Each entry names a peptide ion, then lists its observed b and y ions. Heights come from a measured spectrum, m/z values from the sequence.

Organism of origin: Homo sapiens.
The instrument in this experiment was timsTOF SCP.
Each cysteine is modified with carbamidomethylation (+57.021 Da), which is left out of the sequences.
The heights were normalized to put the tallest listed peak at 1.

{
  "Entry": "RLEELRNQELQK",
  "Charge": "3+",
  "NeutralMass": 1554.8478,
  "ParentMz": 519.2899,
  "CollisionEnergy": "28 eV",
  "mz_values": [388.255, 399.235, 514.796, 520.286, 528.278, 584.807, 641.349, 705.378],
  "intensity_values": [0.255, 0.450, 1.000, 0.914, 0.327, 0.614, 0.509, 0.646],
  "annotation": ["y3", "b3", "y8++", "b8++", "b4", "b9++", "b10++", "b11++"]
}

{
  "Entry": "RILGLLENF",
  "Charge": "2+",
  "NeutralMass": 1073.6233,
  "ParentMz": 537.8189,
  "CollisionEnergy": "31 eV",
  "mz_values": [270.192, 280.129, 383.277, 409.172, 440.298, 522.256, 553.382, 666.466, 795.509, 909.552],
  "intensity_values": [0.543, 0.674, 0.526, 0.806, 0.548, 0.057, 0.674, 1.000, 0.852, 0.269],
  "annotation": ["b2", "y2", "b3", "y3", "b4", "y4", "b5", "b6", "b7", "b8"]
}

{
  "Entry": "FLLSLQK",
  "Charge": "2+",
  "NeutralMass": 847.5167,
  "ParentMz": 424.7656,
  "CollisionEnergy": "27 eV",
  "mz_values": [261.160, 275.171, 388.255, 475.287, 588.372, 701.456],
  "intensity_values": [0.554, 1.000, 0.389, 0.474, 0.863, 0.509],
  "annotation": ["b2", "y2", "y3", "y4", "y5", "y6"]
}

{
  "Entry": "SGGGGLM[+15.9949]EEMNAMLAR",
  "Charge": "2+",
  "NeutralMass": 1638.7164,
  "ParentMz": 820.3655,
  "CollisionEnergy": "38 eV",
  "mz_values": [359.240, 429.209, 490.281, 675.361, 705.287, 806.401, 935.444],
  "intensity_values": [0.820, 1.000, 0.970, 0.720, 0.380, 0.470, 0.370],
  "annotation": ["y3", "b6", "y4", "y6", "b8", "y7", "y8"]
}

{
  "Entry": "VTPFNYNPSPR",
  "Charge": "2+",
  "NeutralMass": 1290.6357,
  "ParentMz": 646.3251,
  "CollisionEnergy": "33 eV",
  "mz_values": [456.257, 570.299, 733.363, 847.406, 1091.527, 1192.575],
  "intensity_values": [0.978, 1.000, 0.637, 0.879, 0.341, 0.857],
  "annotation": ["y4", "y5", "y6", "y7", "y9", "y10"]
}

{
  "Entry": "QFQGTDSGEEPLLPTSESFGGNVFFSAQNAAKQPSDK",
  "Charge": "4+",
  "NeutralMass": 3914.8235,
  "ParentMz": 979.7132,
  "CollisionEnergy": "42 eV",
  "mz_values": [276.134, 446.225, 562.262, 574.283, 677.289, 764.321, 773.415, 950.385, 958.495, 1050.511, 1079.428, 1289.564],
  "intensity_values": [0.693, 0.723, 0.772, 1.000, 0.831, 0.337, 0.901, 0.089, 0.663, 0.881, 0.426, 0.396],
  "annotation": ["b2", "y4", "b5", "y5", "b6", "b7", "y7", "b9", "y9", "y20++", "b10", "b12"]
}

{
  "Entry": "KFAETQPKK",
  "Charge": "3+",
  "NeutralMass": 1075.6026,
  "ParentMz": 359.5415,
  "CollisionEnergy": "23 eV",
  "mz_values": [347.208, 372.261, 476.250, 500.319, 577.298, 601.367, 730.409, 801.446],
  "intensity_values": [0.564, 1.000, 0.774, 0.807, 0.573, 0.516, 0.452, 0.742],
  "annotation": ["b3", "y3", "b4", "y4", "b5", "y5", "y6", "y7"]
}

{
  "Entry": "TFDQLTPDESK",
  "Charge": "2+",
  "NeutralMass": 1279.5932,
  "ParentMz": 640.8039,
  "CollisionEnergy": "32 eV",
  "mz_values": [234.145, 249.123, 363.187, 364.150, 478.214, 492.209, 575.267, 605.293, 676.315, 706.341, 789.399, 917.457, 1032.484, 1047.463],
  "intensity_values": [0.289, 0.247, 0.340, 1.000, 0.362, 0.728, 0.949, 0.319, 0.736, 0.311, 0.647, 0.464, 0.408, 0.043],
  "annotation": ["y2", "b2", "y3", "b3", "y4", "b4", "y5", "b5", "y6", "b6", "y7", "y8", "y9", "b9"]
}

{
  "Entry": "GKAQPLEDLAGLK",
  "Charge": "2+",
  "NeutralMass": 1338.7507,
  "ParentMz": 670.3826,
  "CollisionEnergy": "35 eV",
  "mz_values": [257.161, 260.197, 317.218, 385.219, 388.255, 482.272, 501.340, 595.356, 616.366, 724.399, 745.409, 839.426, 858.493, 952.510, 955.546, 1080.568, 1083.604, 1154.642, 1193.652],
  "intensity_values": [0.303, 0.393, 0.103, 1.000, 0.385, 0.248, 0.397, 0.385, 0.291, 0.278, 0.141, 0.265, 0.244, 0.205, 0.397, 0.184, 0.321, 0.244, 0.222],
  "annotation": ["b3", "y2", "y3", "b4", "y4", "b5", "y5", "b6", "y6", "b7", "y7", "b8", "y8", "b9", "y9", "b11", "y10", "y11", "b12"]
}